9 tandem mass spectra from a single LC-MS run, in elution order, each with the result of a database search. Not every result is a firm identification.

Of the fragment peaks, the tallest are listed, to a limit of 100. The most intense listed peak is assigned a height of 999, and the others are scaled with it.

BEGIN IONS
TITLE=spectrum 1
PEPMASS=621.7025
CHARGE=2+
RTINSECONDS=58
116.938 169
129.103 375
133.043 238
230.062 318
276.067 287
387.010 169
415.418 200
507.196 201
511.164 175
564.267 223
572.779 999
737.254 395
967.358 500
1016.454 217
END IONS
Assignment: C[+57.0215]DTEDDC[+57.0215]GDR
Probability correct: 0.80
Peaks accounted for:
a1 133.043
b2 276.067
y4 507.196
y6 737.254
y8 967.358

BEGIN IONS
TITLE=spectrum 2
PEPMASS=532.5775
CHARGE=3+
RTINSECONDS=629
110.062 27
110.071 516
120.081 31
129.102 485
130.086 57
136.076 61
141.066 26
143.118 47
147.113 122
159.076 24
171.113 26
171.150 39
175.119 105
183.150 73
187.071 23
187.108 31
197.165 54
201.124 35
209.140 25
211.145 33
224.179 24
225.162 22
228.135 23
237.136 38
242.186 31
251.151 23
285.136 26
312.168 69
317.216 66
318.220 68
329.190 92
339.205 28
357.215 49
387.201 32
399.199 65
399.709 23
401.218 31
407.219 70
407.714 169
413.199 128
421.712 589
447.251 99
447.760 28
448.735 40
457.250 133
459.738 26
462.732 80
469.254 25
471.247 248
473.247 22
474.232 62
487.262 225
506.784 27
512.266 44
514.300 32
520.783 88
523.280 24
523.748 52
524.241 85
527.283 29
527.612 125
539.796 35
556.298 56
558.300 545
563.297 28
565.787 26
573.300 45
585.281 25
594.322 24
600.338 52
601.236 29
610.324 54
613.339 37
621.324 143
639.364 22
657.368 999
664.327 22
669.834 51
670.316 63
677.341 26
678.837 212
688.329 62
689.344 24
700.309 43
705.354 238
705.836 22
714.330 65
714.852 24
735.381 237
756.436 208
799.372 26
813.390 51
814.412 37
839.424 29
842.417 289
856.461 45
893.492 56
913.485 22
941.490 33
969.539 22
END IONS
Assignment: unknown
Several fragments fit a peptide of similar m/z: KLDYGQHVVAGTPGR, charge 3, m/z 533.29; its peaks: y1 175.119, b2 242.186, b3 357.215, y5 487.262, y6 558.300, y7 657.368, b6 705.354, y8 756.436, b7 842.417, y9 893.492, b8 941.490

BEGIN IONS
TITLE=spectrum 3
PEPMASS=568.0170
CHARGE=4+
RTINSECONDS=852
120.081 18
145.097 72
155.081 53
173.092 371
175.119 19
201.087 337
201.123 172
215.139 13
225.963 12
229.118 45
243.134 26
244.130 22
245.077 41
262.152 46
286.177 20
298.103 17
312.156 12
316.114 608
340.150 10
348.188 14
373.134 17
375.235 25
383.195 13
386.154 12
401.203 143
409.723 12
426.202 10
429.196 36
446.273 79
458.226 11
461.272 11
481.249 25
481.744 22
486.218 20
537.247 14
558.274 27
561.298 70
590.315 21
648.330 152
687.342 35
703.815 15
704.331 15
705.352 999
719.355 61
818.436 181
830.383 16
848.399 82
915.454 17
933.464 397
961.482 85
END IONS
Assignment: unassigned
Several fragments fit a peptide of similar m/z: AEDIGSDALSR, charge 2, m/z 567.27; its peaks: y1 175.119, b2 201.087, y2 262.152, b3 316.114, y3 375.235, b4 429.196, y4 446.273, b5 486.218, y5 561.298, y6 648.330, y7 705.352, y8 818.436, y9 933.464

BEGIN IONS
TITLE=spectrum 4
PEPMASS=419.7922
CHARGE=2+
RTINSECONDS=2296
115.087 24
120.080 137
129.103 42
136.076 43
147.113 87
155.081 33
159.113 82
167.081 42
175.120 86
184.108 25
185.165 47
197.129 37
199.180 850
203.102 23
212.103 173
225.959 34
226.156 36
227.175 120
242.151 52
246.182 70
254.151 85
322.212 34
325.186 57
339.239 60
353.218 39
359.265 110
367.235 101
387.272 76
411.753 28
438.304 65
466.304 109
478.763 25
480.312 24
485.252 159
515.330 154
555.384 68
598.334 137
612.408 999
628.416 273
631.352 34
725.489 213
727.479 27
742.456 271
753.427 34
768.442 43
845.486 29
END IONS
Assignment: LIGPVLVK
Probability correct: 0.90
Calculated monoisotopic mass: 837.5688 Da
Peaks accounted for:
y1-H2O 129.103
y1 147.113
internal GP 155.081
internal PV 197.129
a2 199.180
b2 227.175
y2 246.182
internal GPV 254.151
y3 359.265
internal IGPV 367.235
b5 480.312
y5 555.384
y6 612.408
y7 725.489

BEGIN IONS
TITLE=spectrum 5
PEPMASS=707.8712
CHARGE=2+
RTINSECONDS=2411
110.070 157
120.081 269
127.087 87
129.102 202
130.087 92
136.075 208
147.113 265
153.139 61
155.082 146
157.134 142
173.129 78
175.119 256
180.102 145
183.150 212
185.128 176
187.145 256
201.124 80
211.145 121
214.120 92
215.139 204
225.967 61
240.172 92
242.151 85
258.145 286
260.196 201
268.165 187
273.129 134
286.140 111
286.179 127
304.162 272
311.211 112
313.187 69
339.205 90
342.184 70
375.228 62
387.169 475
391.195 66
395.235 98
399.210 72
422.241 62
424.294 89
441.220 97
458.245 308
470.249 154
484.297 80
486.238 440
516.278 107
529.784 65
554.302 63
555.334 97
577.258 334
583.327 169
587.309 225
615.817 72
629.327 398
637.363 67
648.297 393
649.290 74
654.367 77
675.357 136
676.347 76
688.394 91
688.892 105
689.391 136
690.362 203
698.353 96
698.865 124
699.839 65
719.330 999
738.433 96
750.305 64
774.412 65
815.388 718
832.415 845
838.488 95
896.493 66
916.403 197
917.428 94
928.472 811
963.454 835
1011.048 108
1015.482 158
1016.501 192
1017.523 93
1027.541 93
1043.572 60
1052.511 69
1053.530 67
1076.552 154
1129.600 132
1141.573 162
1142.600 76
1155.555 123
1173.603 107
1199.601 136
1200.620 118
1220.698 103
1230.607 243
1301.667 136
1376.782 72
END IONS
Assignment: IASMRC[+57.0215]IHAISR
Probability correct: 0.40
Peaks accounted for:
H immonium 110.070
a2 157.134
y1 175.119
b2 185.128
y3 375.228
y5 583.327
y10++ 615.817
prec-H2O++ 698.865
b6 719.330
b7-NH3 815.388
b7 832.415
y10 1230.607
y11 1301.667

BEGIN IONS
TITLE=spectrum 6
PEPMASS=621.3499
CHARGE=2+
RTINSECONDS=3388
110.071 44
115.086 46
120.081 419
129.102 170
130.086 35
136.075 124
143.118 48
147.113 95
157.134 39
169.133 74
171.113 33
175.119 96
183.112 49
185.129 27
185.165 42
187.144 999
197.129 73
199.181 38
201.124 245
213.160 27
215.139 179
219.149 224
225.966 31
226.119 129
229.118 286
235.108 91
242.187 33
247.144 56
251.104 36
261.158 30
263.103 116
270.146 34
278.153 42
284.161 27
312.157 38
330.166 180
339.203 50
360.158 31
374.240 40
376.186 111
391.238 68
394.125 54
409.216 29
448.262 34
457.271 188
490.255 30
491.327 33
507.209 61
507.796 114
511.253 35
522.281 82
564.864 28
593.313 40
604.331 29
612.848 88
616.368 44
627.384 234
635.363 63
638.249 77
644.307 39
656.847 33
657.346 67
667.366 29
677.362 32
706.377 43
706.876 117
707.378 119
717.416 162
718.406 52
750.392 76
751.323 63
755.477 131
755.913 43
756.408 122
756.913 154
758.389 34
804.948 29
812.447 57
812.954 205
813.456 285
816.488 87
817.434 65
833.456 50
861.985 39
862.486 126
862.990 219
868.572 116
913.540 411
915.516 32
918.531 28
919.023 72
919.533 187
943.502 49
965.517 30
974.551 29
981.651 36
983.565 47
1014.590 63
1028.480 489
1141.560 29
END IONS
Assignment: no peptide assigned
Several fragments fit a peptide of similar m/z: TLDYDIMLMK, charge 2, m/z 621.81; its peaks: y1 147.113, b2 215.139, y2 278.153, b3 330.166, y3 391.238, y4 522.281, y5 635.363, y6 750.392, y8 1028.480, y9 1141.560

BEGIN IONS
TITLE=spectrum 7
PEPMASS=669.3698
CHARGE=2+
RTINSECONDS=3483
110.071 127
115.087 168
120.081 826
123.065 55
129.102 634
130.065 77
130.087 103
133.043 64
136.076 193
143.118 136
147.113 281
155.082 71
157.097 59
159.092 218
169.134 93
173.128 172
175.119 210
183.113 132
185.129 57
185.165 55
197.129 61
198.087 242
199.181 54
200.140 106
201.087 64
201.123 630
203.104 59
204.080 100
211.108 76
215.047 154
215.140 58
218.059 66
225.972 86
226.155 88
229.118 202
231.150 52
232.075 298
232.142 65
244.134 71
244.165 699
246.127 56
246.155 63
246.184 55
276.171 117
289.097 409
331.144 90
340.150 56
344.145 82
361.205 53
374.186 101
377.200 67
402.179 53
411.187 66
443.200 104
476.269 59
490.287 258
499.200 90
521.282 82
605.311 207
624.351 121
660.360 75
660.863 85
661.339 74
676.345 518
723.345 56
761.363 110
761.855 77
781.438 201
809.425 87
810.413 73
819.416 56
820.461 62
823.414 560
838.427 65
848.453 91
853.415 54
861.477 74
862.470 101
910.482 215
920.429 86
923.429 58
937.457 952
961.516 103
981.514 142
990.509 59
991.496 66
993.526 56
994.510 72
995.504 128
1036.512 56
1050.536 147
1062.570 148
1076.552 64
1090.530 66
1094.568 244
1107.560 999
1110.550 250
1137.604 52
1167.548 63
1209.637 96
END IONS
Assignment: KFTFGLDWVPK
Probability correct: 0.80
Peaks accounted for:
F immonium 120.081
y1-H2O 129.102
y1-NH3 130.087
y1 147.113
W immonium 159.092
y2-H2O 226.155
y2 244.165
b2 276.171
y10++ 605.311
prec-H2O++ 660.360
prec-NH3++ 660.863
b7 809.425
y8 961.516
b8 995.504
y9 1062.570
b9-H2O 1076.552
b9 1094.568
y10 1209.637

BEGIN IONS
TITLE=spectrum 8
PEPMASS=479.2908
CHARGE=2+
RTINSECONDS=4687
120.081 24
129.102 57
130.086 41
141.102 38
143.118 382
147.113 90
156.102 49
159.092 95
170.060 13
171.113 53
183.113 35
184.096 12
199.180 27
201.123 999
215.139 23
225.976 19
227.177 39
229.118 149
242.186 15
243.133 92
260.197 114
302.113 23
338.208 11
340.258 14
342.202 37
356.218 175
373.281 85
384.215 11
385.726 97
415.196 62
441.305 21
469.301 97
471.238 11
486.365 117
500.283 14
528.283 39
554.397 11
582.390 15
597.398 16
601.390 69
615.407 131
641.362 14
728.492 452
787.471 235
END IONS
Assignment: GIWDLLLK
Probability correct: 0.98
Calculated monoisotopic mass: 956.5695 Da
Peaks accounted for:
y1-H2O 129.102
y1-NH3 130.086
a2 143.118
y1 147.113
W immonium 159.092
b2 171.113
y2-H2O 242.186
y2 260.197
internal LLL 340.258
internal DLL 342.202
y3 373.281
y6-NH3++ 385.726
internal IWD 415.196
y4 486.365
internal IWDL 528.283
y5 601.390
y6 787.471

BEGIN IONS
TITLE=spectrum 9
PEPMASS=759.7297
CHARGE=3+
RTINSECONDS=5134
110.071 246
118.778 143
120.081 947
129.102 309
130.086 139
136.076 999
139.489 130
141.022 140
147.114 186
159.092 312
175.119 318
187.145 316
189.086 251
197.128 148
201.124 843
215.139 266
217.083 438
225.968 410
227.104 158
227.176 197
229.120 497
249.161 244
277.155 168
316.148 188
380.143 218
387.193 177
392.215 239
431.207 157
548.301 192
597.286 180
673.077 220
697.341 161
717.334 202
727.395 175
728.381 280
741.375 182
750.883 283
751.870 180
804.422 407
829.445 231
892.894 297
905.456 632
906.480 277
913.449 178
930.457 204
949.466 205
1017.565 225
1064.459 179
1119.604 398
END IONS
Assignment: DLSADIILDMATLTGAQGVSTGK
Probability correct: 0.90
Calculated monoisotopic mass: 2276.1570 Da
Peaks accounted for:
y1-H2O 129.102
y1-NH3 130.086
y1 147.114
a2 201.124
b2 229.120
b3 316.148
b4 387.193
y4 392.215
y6 548.301
b6-H2O 597.286
b7 728.381
y9 804.422
y10 905.456
y12 1119.604

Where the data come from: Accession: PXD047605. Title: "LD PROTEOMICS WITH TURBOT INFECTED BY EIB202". Source organism: Scophthalmus maximus. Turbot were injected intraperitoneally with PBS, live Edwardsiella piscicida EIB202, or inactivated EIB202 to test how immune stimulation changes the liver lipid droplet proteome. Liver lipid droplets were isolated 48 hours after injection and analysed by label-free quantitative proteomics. Recorded for this sample: material: liver lipid droplets; time: 48 hours post-injection; treatment: PBS injection (control). Digestion protease: trypsin. Peptides were fragmented with HCD and the spectra were recorded on Q Exactive HF.